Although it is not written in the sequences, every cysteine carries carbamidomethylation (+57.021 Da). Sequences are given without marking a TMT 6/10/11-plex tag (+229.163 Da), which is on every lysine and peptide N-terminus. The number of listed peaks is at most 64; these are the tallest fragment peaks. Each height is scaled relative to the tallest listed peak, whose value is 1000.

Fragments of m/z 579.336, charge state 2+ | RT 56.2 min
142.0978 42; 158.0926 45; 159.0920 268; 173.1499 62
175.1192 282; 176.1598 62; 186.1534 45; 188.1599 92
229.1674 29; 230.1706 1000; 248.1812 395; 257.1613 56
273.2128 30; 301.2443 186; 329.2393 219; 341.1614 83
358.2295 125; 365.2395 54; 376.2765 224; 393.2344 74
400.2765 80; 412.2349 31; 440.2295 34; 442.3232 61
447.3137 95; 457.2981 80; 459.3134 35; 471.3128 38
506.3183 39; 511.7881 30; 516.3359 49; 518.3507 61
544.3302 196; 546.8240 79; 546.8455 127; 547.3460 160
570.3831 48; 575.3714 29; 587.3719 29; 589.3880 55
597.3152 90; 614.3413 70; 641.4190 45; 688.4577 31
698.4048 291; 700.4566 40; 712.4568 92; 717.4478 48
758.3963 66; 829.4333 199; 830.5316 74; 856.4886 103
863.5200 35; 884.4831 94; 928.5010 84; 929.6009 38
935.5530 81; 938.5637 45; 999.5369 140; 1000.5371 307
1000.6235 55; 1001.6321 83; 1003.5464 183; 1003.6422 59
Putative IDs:
#1 VAGSPGWVR (firm, 99%)
Modified residues: only the fixed ones; Monoisotopic mass: 1156.6556 Da; Cleavages seen: 7 of 8; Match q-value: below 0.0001; Source protein: Amino acid transporter heavy chain SLC3A2 (Slc3a2, P10852); Protein's organism: Mus musculus; Observed mass: 1156.657 Da; Order taken from the database: P5-G6
Peak assignments:
142.0978 42 unknown; 158.0926 45 y1-NH3; 159.0920 268 immonium W; 173.1499 62 unknown
175.1192 282 y1; 176.1598 62 unknown; 186.1534 45 unknown; 188.1599 92 unknown
229.1674 29 unknown; 230.1706 1000 intact tag; 248.1812 395 unknown; 257.1613 56 y2-NH3
273.2128 30 unknown; 301.2443 186 a1; 329.2393 219 b1; 341.1614 83 internal PGW
358.2295 125 unknown; 365.2395 54 unknown; 376.2765 224 unknown; 393.2344 74 unknown
400.2765 80 b2; 412.2349 31 unknown; 440.2295 34 internal PGWV; 442.3232 61 unknown
447.3137 95 unknown; 457.2981 80 b3; 459.3134 35 unknown; 471.3128 38 unknown
506.3183 39 unknown; 511.7881 30 unknown; 516.3359 49 a4; 518.3507 61 unknown
544.3302 196 b4; 546.8240 79 unknown; 546.8455 127 unknown; 547.3460 160 unknown
570.3831 48 unknown; 575.3714 29 unknown; 587.3719 29 unknown; 589.3880 55 unknown
597.3152 90 y5-NH3; 614.3413 70 y5; 641.4190 45 unknown; 688.4577 31 unknown
698.4048 291 b6; 700.4566 40 unknown; 712.4568 92 unknown; 717.4478 48 unknown
758.3963 66 y7; 829.4333 199 y8; 830.5316 74 unknown; 856.4886 103 a7
863.5200 35 unknown; 884.4831 94 b7; 928.5010 84 unknown; 929.6009 38 unknown
935.5530 81 unknown; 938.5637 45 unknown; 999.5369 140 unknown; 1000.5371 307 unknown
1000.6235 55 unknown; 1001.6321 83 unknown; 1003.5464 183 unknown; 1003.6422 59 unknown
Likely also present: VLQAAAK [z=2] - 376.28: y1, 442.32: b2, 447.31: y2, 518.35: y3, 570.38: b3, 589.39: y4, 641.42: b4, 712.46: b5, 717.45: y5, 830.53: y6

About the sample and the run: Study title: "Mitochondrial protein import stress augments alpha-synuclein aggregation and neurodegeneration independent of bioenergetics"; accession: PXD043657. The biological material was derived from Mus musculus. Experimental condition: material: spinal cord, Triton X-100 insoluble fraction; extract: 0.5% Triton X-100 insoluble fraction. Enzymatic digestion was performed using trypsin. MS instrument: Orbitrap Fusion Lumos.